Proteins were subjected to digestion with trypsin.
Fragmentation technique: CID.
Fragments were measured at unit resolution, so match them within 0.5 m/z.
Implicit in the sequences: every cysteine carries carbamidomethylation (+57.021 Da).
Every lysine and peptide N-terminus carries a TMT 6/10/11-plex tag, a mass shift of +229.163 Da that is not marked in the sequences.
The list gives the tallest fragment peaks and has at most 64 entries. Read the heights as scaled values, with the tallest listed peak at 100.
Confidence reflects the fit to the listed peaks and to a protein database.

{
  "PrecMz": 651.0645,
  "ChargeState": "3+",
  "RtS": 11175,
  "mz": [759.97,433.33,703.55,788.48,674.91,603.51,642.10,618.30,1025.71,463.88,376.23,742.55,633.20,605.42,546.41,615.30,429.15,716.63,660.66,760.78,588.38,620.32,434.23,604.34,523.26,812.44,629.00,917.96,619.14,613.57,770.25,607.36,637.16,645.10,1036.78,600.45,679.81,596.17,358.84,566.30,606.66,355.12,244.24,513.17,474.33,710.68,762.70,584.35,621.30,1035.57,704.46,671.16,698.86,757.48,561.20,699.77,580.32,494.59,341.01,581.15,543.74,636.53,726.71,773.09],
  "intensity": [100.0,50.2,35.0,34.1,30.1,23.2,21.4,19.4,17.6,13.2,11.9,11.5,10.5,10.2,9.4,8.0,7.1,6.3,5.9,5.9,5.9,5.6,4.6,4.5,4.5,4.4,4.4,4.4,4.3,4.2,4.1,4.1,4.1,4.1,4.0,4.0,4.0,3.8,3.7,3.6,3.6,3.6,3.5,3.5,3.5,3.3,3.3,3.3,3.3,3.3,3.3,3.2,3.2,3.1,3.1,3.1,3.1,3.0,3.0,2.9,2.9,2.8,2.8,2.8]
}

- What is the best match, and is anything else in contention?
  QEALAPWPIIGLGK, probability 99%

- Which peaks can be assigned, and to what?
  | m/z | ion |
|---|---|
| 376.23 | y1 +K |
| 433.33 | y2 +G |
| 546.41 | y3 +L |
| 603.51 | y4 +G |
| 716.63 | y5 +I |
| 463.88 | y7 2+ +PI |
| 605.42 | y9 2+ +PW |
| 742.55 | b5 |
| 1025.71 | b7 +PW |
| 618.30 | b9 2+ +PI |
| 674.91 | b10 2+ +I |
| 703.55 | b11 2+ +G |
| 759.97 | b12 2+ +L |
| 788.48 | b13 2+ +G |
| 434.23 | y2 13C |
| 604.34 | y4 13C |

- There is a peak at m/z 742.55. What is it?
  At m/z 742.55 the ion is b5, which denotes the first 5 residues (QEALA), charge 1+.

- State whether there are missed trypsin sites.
  Missed sites: 0.

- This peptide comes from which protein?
  Transmembrane protein 245 (Tmem245, B1AZA5), residues 416 to 429.